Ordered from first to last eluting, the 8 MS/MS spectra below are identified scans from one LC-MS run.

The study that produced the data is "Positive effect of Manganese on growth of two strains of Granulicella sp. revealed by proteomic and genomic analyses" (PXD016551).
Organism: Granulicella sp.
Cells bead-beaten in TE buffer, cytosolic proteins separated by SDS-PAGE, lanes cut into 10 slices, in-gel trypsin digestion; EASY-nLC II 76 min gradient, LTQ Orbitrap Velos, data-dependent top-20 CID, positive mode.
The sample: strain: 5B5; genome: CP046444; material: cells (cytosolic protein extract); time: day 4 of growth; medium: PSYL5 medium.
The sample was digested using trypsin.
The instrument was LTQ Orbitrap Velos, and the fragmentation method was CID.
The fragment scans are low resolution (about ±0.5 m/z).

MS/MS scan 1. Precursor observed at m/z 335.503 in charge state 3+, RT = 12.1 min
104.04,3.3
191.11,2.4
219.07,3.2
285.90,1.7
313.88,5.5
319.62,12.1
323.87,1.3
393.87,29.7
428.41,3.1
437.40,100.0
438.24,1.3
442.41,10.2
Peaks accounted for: y7²⁺ = 393.87, y8²⁺ +S = 437.40, b2 +MS = 219.07, a2 = 191.11
Top hit: MSGTAERPR
Chance of being right: 0.90
Calculated mass: 1003.4869 Da

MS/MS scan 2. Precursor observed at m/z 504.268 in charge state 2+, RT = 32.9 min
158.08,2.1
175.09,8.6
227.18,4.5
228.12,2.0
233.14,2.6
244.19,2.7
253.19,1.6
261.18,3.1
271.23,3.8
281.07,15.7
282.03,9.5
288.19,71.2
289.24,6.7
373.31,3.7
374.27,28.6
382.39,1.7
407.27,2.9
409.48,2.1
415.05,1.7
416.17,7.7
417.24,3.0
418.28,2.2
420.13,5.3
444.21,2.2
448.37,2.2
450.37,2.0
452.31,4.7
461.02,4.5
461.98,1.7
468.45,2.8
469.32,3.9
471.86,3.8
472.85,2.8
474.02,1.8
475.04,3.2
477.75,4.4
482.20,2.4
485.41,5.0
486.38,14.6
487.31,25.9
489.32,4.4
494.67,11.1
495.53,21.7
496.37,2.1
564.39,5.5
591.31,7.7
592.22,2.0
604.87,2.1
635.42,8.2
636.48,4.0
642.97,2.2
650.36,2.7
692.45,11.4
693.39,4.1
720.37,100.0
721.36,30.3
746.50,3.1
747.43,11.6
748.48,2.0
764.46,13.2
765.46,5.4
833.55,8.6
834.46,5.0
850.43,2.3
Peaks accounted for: y1 +R = 175.09, y2 +I = 288.19, y4 +FE = 564.39, y5 +A = 635.42, y6 +E = 764.46, b2 +SR = 244.19, b3 +E = 373.31, b4 +A = 444.21, b5 +F = 591.31, b6 +E = 720.37, b7 +I = 833.55, y2-NH3 = 271.23, y6-H2O = 746.50, y6-NH3 = 747.43, b2-NH3 = 227.18, prec-H2O²⁺ = 495.53, b5 iso1 = 592.22, y5 iso1 = 636.48, b6 iso1 = 721.36, y6-NH3 iso1 = 748.48, y6 iso1 = 765.46, b7 iso1 = 834.46
Top hit: SREAFEIR
Chance of being right: 0.99
Calculated mass: 1006.5196 Da

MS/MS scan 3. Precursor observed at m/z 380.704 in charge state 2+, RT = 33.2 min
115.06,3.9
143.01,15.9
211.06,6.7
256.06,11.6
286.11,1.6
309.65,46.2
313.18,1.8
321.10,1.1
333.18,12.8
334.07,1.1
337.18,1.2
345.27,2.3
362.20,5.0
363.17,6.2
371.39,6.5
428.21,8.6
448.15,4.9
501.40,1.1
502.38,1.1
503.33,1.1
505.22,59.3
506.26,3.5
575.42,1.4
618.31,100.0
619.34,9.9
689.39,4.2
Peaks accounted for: y2 +WK = 333.18, y3 +D = 448.15, y4 +G = 505.22, y5 +I = 618.31, y5²⁺ = 309.65, y6 +A = 689.39, y6²⁺ = 345.27, b2 +AA = 143.01, b3 +I = 256.06, b4 +G = 313.18, b5 +D = 428.21, a2 = 115.06, y4 iso1 = 506.26, y5 iso1 = 619.34
Top hit: AAIGDWK
Chance of being right: 0.99
Calculated mass: 759.3915 Da

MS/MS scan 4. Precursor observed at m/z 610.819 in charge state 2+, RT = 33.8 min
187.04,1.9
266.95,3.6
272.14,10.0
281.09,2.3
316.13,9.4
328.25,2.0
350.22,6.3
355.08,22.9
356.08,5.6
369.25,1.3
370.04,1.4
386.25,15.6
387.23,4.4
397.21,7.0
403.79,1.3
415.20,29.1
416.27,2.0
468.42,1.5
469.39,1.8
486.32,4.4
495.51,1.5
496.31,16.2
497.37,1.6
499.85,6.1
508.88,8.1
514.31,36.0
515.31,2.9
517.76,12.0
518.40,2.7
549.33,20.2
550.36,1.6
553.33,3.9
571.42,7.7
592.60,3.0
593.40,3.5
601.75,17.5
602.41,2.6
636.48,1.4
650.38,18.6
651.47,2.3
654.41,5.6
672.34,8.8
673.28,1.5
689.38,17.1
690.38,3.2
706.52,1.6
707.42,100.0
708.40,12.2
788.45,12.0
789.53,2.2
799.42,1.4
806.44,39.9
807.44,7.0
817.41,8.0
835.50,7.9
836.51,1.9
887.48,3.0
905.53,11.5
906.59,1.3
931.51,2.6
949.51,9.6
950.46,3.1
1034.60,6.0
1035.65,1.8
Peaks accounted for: y2 +PR = 272.14, y3 +N = 386.25, y4 +Y = 549.33, y5 +T = 650.38, y6 +G = 707.42, y7 +V = 806.44, y8 +V = 905.53, y9 +E = 1034.60, y9²⁺ = 517.76, b3 +SVE = 316.13, b4 +V = 415.20, b5 +V = 514.31, b6 +G = 571.42, b7 +T = 672.34, b8 +Y = 835.50, b9 +N = 949.51, y6-H2O = 689.38, y7-H2O = 788.45, y8-H2O = 887.48, y9-H2O²⁺ = 508.88, b4-H2O = 397.21, b5-H2O = 496.31, b6-H2O = 553.33, b7-H2O = 654.41, b8-H2O = 817.41, b9-H2O = 931.51, a5 = 486.32, prec-H2O²⁺ = 601.75, b4 iso1 = 416.27, b5-H2O iso1 = 497.37, b5 iso1 = 515.31, y4 iso1 = 550.36, y5 iso1 = 651.47, b7 iso1 = 673.28, y6 iso1 = 708.40, y7-H2O iso1 = 789.53, b8 iso1 = 836.51, y8 iso1 = 906.59, b9 iso1 = 950.46, y9 iso1 = 1035.65
Top hit: SVEVVGTYNPR
Chance of being right: 0.99
Calculated mass: 1219.6197 Da

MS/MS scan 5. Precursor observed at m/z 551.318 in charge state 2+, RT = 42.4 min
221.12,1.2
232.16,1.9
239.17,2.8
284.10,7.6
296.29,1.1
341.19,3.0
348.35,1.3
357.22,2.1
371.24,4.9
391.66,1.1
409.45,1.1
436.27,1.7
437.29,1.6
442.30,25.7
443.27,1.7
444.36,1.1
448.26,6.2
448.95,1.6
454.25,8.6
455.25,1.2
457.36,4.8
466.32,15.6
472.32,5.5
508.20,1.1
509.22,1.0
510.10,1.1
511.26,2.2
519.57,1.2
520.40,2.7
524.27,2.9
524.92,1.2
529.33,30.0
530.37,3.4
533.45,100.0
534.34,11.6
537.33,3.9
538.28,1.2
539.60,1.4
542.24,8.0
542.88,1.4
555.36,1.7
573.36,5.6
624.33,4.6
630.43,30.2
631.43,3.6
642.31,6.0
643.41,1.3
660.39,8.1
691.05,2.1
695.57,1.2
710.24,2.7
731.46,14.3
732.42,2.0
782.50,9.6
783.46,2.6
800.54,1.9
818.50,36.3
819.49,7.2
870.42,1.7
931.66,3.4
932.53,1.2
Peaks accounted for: y4 = 442.30, y5 +S = 529.33, y6 +T = 630.43, y7 +T = 731.46, y8 +S = 818.50, y9 +I = 931.66, y9²⁺ = 466.32, b3 +GLI = 284.10, b4 +S = 371.24, b5 +T = 472.32, b6 +T = 573.36, b7 +S = 660.39, y5-H2O = 511.26, b5-H2O = 454.25, b7-H2O = 642.31, prec-H2O²⁺ = 542.24, y4 iso1 = 443.27, b5-H2O iso1 = 455.25, y5 iso1 = 530.37, y6 iso1 = 631.43, b7-H2O iso1 = 643.41, y7 iso1 = 732.42, y8 iso1 = 819.49, y9 iso1 = 932.53
Top hit: GLISTTSPIGR
Chance of being right: 0.99
Calculated mass: 1100.6190 Da

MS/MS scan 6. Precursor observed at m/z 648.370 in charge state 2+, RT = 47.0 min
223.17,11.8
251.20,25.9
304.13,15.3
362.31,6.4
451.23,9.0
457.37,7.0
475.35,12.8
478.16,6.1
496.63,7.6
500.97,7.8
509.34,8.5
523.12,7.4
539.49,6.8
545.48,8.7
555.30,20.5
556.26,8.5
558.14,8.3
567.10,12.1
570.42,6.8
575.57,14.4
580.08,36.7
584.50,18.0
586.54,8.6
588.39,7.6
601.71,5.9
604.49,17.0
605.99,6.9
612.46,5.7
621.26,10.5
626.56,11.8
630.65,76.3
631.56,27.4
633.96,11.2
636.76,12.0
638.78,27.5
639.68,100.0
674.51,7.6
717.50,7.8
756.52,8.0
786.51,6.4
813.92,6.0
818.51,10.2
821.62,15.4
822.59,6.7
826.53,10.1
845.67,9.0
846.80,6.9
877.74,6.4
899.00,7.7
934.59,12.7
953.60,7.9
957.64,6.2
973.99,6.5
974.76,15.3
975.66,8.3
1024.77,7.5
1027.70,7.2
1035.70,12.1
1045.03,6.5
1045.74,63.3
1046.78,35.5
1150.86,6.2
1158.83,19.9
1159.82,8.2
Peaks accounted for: y3 +TNK = 362.31, y4 +L = 475.35, y5 +E = 604.49, y6 +L = 717.50, y7 +K = 845.67, y8 +E = 974.76, y9 +A = 1045.74, y10 +L = 1158.83, y10²⁺ = 580.08, b2 +HL = 251.20, b4 +AE = 451.23, b7 +KLE = 821.62, b8 +L = 934.59, b9 +T = 1035.70, b10²⁺ +N = 575.57, y4-H2O = 457.37, y5-H2O = 586.54, y8-NH3 = 957.64, y9-H2O = 1027.70, b6-H2O = 674.51, a2 = 223.17, prec-H2O²⁺ = 639.68, b7 iso1 = 822.59, y8 iso1 = 975.66, y9 iso1 = 1046.78, y10 iso1 = 1159.82
Top hit: HLAEKLELTNK
Chance of being right: 0.99
Calculated mass: 1294.7245 Da

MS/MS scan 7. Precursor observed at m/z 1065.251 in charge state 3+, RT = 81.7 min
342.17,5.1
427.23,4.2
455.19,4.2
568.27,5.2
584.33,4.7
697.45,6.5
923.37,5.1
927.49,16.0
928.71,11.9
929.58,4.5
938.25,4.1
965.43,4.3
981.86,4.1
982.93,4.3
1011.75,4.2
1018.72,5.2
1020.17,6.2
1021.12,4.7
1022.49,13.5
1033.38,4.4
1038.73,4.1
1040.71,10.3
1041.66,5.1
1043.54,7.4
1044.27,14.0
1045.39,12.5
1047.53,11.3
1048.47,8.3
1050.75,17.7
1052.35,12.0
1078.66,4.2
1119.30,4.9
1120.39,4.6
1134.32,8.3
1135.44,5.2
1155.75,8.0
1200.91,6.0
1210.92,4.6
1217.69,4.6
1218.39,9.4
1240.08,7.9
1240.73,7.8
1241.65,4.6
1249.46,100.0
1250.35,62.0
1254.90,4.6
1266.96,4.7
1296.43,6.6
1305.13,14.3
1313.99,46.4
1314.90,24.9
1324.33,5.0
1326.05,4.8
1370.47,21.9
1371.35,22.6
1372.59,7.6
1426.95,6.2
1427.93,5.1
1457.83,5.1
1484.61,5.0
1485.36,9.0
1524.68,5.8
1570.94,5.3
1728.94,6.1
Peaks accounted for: y9 = 927.49, y10 +L = 1040.71, y11 +D = 1155.75, y22²⁺ = 1200.91, y23²⁺ +P = 1249.46, y24²⁺ +E = 1313.99, y25²⁺ +L = 1370.47, y26²⁺ +I = 1426.95, y27²⁺ +D = 1484.61, b3 +LID = 342.17, b5 +IL = 568.27, b6 +E = 697.45, b18²⁺ = 1020.17, b20²⁺ +DL = 1134.32, b22²⁺ +PA = 1218.39, b24²⁺ +GV = 1296.43, b28²⁺ = 1524.68, y24-H2O²⁺ or y24-NH3²⁺ = 1305.13, y10 iso1 = 1041.66
Top hit: LIDILEPTQQTVDALM[+15.9949]KLDLPAGVDVEIK
Chance of being right: 0.90
Calculated mass: 3192.7203 Da

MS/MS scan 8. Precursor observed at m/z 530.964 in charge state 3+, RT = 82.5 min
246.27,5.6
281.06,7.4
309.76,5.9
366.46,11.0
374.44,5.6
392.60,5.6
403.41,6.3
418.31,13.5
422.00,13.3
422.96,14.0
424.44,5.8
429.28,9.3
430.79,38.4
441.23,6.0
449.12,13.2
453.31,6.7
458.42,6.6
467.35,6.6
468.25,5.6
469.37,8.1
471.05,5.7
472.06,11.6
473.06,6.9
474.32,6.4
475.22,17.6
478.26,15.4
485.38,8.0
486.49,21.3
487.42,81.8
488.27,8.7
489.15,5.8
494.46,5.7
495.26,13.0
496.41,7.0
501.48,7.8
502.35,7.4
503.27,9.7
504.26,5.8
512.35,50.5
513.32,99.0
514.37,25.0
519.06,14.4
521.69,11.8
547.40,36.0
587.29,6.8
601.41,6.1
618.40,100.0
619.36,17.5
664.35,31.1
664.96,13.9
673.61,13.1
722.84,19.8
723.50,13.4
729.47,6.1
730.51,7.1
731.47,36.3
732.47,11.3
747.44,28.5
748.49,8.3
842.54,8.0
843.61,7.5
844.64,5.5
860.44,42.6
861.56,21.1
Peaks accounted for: y2 +VK = 246.27, y4 +TA = 418.31, y5 +E = 547.40, y7 +LA = 731.47, y7²⁺ = 366.46, y8²⁺ +L = 422.96, b7 = 747.44, b8 +L = 860.44, b8²⁺ = 430.79, b13²⁺ = 673.61, b8-H2O = 842.54, b8-H2O²⁺ = 422.00, b13-H2O²⁺ = 664.35, y9²⁺ or b9²⁺ = 487.42, y6 or b6 = 618.40, y7 iso1 = 732.47, b7 iso1 = 748.49, b8 iso1 = 861.56
Top hit: QTAGFLELLAETAVK
Chance of being right: 0.99
Calculated mass: 1589.8665 Da